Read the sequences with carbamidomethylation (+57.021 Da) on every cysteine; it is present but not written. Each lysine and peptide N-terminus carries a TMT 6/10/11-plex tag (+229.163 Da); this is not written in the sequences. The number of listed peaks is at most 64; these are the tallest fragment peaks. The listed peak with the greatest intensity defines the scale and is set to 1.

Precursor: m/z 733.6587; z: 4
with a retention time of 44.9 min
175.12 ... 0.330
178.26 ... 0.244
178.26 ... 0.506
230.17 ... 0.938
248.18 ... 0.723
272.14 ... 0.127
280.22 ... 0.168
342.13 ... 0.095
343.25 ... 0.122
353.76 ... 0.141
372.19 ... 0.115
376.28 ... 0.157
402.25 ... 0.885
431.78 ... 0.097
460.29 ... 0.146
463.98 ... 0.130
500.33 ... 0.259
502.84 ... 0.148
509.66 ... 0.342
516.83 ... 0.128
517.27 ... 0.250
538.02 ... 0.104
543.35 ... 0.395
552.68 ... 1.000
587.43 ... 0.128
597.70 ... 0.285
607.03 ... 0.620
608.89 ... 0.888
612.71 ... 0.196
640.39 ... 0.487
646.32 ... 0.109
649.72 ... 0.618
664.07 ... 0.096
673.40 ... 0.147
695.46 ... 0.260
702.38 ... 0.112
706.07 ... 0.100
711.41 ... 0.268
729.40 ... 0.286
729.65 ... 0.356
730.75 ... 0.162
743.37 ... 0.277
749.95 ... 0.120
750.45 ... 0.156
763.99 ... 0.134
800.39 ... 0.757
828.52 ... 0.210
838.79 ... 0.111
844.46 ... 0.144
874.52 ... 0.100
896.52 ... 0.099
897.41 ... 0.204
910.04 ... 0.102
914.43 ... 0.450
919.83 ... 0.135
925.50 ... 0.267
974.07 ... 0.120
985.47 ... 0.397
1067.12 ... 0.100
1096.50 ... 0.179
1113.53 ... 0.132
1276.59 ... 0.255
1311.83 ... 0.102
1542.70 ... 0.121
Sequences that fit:
* KFQGIKHEYQANGPEDLNR: confident, 99%
Calculated monoisotopic mass: 2930.5971 Da; Error: +2.9 ppm; Explained intensity: 62%; Measured neutral mass: 2930.606 Da
Annotated peaks:
175.12	y1
402.25	y3
517.27	y4
646.32	y5
743.37	y6
372.19	y6++
800.39	y7
914.43	y8
985.47	y9
1113.53	y10
1276.59	y11
1542.70	y13
587.43	b1
431.78	b3++
460.29	b4++
516.83	b5++
695.46	b6++
463.98	b6+++
763.99	b7++
509.66	b7+++
828.52	b8++
552.68	b8+++
910.04	b9++
607.03	b9+++
974.07	b10++
649.72	b10+++
673.40	b11+++
711.41	b12+++
272.14	y2-NH3
897.41	y8-NH3
1096.50	y10-NH3
729.40	parent-NH3++++
342.13	int(PED)
230.17	intact tag
729.65	parent-NH3++++ 13C

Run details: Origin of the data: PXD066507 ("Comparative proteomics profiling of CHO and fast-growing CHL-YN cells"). The origin of the sample is Cricetulus griseus. Sample conditions: tmt channels: CHO-K1-IgG cells, CHL-YN-IgG cells, lung tissue (triplicates); fraction: 24. The protein sample was treated with trypsin for digestion. Instrument: Orbitrap Fusion Lumos; fragmentation: HCD.